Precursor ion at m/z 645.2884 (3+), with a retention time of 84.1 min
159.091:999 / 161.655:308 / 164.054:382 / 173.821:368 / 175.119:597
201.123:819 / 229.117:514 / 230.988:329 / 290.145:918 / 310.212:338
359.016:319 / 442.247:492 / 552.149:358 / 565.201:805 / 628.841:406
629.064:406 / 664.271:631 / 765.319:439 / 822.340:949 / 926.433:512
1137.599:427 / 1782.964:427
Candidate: VELFHDGQWGTVC(cam)DDR
Probability correct: 0.99
Modified residues: carbamidomethylation on C13
Formula: C83H120N24O28S
Theoretical neutral mass: 1932.8425 Da
Matched intensity: 61%
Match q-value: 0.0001
Protein: Soluble scavenger receptor cysteine-rich domain-containing protein SSC5D (LOC115573554, A0A671VY82)
Location: 246-261
Neutral mass: 1932.843 Da
Order taken from the database: V1-E2, L3-Q8, C13-D14
Fragment matches: 159.09 -> immonium W, 175.12 -> y1, 201.12 -> a2, 229.12 -> b2, 290.15 -> y2, 565.20 -> y4, 664.27 -> y5, 765.32 -> y6, 822.34 -> y7, 926.43 -> b8

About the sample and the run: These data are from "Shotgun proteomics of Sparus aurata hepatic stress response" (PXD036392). The analysed material came from Sparus aurata. Conditions of this sample: material: liver; trial: net handling; time: 45 days. The enzyme used for digestion was trypsin. Data were collected on Q Exactive.